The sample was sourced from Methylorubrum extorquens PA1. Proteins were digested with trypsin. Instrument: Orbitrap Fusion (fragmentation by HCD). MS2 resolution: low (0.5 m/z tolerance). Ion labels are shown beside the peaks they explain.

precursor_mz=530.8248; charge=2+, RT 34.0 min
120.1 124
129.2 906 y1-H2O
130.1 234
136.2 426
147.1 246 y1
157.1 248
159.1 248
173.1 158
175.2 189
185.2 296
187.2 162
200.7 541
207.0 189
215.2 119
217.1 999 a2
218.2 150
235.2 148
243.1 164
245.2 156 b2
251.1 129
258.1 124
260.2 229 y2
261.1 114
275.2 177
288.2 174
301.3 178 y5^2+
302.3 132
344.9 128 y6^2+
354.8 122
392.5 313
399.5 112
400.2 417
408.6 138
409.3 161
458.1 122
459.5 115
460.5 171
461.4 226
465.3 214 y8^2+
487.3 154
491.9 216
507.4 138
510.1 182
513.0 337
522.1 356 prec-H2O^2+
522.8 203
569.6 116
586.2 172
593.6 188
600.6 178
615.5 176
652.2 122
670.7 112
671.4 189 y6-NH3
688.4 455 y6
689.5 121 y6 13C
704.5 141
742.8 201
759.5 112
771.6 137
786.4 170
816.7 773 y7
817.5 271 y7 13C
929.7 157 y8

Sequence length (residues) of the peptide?
9 residues in total.

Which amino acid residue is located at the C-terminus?
Lysine, symbol K.

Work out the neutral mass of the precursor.
(m/z − 1.00728) × 2 = 1059.635 Da.

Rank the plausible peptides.
MIKSELVLK, 98%

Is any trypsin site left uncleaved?
1 in total, after K3.

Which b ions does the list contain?
b2.